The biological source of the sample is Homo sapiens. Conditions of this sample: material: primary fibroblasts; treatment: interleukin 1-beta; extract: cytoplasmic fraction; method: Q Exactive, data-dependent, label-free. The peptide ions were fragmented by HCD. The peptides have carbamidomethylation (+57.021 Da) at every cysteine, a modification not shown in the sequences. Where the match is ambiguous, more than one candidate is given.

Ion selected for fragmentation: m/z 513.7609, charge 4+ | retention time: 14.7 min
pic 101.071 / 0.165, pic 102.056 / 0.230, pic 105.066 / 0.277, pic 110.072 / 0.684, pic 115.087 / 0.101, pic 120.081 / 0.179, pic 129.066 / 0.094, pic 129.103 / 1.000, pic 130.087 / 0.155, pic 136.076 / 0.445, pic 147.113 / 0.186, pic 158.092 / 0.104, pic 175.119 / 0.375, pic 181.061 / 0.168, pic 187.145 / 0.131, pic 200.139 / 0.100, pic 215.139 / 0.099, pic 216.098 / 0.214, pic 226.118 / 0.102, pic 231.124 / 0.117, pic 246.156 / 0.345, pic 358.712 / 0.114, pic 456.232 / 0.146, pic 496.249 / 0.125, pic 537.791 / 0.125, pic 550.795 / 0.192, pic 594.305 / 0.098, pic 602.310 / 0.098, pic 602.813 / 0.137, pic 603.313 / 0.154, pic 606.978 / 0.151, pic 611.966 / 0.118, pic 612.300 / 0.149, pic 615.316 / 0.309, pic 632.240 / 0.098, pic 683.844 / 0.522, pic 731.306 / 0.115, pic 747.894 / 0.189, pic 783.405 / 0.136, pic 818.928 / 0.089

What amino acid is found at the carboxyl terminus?
Arginine (R).

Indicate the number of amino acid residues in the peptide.
Its length is 18 residues.

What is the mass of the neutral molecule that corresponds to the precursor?
2051.014 Da; that is (m/z − 1.00728) times 4.

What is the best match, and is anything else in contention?
SQEAAAKHEAQRLEQEAR, 0.99

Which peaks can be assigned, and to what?
Q immonium at 101.071, E immonium at 102.056, H immonium at 110.072, y1-NH3 at 158.092, y1 at 175.119, b2 at 216.098, y2 at 246.156, y11^3+ at 456.232, y9^2+ at 550.795, y10^2+ at 615.316, y11^2+ at 683.844, y12^2+ at 747.894, y13^2+ at 783.405, y14^2+ at 818.928

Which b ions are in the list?
b2.